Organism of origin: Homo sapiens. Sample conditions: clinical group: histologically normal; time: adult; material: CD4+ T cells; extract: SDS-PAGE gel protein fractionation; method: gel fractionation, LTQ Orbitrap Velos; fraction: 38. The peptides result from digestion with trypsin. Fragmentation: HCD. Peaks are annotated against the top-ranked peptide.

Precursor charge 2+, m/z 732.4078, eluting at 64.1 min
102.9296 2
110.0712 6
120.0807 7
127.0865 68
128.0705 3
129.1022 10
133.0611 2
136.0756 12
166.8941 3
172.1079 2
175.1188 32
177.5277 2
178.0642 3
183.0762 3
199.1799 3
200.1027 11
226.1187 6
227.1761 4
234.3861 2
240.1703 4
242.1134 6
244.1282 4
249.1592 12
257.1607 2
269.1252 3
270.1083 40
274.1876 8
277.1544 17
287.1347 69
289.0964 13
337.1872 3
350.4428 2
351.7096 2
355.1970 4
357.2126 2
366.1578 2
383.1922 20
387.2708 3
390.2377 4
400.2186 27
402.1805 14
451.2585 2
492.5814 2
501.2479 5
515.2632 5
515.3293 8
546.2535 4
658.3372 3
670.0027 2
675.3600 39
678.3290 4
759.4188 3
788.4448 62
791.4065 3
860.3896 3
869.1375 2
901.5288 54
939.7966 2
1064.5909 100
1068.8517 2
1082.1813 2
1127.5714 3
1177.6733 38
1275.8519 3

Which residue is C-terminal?
It is arginine (R).

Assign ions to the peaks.
1064.5909 y8
287.1347 b2
788.4448 y6
901.5288 y7
270.1083 b2-NH3
675.3600 y5
1177.6733 y9
175.1188 y1
400.2186 b3
383.1922 b3-NH3
277.1544 int(IY)
402.1805 int(IC[Carbamidomethyl]Q)
289.0964 int(C[Carbamidomethyl]Q)
249.1592 int(IY-CO)
136.0756 immonium Y
515.3293 y4
274.1876 y2
515.2632 int(LIC[Carbamidomethyl]Q)
501.2479 int(C[Carbamidomethyl]QIV)
390.2377 int(IYL)
546.2535 b4-NH3
227.1761 int(LI)
387.2708 y3
269.1252 b2-H2O
658.3372 y5-NH3
199.1799 int(LI-CO)
257.1607 y2-NH3

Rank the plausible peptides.
- [Carbamyl]-DKIYLIC[Carbamidomethyl]QIVR: 98%